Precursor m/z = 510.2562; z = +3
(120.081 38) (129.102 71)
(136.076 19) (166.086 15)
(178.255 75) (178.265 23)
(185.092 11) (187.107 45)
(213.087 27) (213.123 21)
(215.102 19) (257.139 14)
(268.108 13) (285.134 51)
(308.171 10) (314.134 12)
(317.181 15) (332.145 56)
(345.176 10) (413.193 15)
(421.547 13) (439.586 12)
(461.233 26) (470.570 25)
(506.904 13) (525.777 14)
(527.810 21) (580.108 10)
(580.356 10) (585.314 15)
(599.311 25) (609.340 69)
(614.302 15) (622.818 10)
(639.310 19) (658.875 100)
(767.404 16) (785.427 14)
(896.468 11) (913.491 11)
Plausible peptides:
  FHQYSVKLGHPDT [90%]
Elemental formula: C70H101N19O20
Precursor error: -0.2 ppm
Cleavages seen: 6 of 12
Species: Homo sapiens
Neutral mass: 1527.747 Da
Order taken from the database: Y4-V6, L8-H10, P11-T13
Labelled peaks:
(120.081 38)[immonium F] (129.102 71)[n/a]
(136.076 19)[immonium Y] (166.086 15)[n/a]
(178.255 75)[n/a] (178.265 23)[n/a]
(185.092 11)[n/a] (187.107 45)[n/a]
(213.087 27)[n/a] (213.123 21)[n/a]
(215.102 19)[n/a] (257.139 14)[a2]
(268.108 13)[n/a] (285.134 51)[b2]
(308.171 10)[int(LGH)] (314.134 12)[y3-H2O]
(317.181 15)[n/a] (332.145 56)[y3]
(345.176 10)[n/a] (413.193 15)[b3]
(421.547 13)[n/a] (439.586 12)[n/a]
(461.233 26)[y12^3] (470.570 25)[n/a]
(506.904 13)[n/a] (525.777 14)[n/a]
(527.810 21)[n/a] (580.108 10)[n/a]
(580.356 10)[n/a] (585.314 15)[n/a]
(599.311 25)[b10^2] (609.340 69)[n/a]
(614.302 15)[y11-NH3^2] (622.818 10)[y11^2]
(639.310 19)[y6] (658.875 100)[n/a]
(767.404 16)[y7] (785.427 14)[n/a]
(896.468 11)[n/a] (913.491 11)[n/a]

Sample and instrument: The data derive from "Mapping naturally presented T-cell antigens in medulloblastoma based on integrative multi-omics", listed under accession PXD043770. The sample material stems from Homo sapiens. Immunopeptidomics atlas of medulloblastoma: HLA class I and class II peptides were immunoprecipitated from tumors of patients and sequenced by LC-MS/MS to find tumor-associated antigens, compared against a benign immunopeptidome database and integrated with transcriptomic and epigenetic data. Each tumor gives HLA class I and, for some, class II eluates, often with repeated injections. Experimental condition: material: brain tumor tissue; clinical group: medulloblastoma; extract: HLA class II immunoprecipitation (Tü39 and L243). No protease digestion was performed before the peptides were measured. MS/MS on Orbitrap Fusion Lumos, fragmentation by HCD.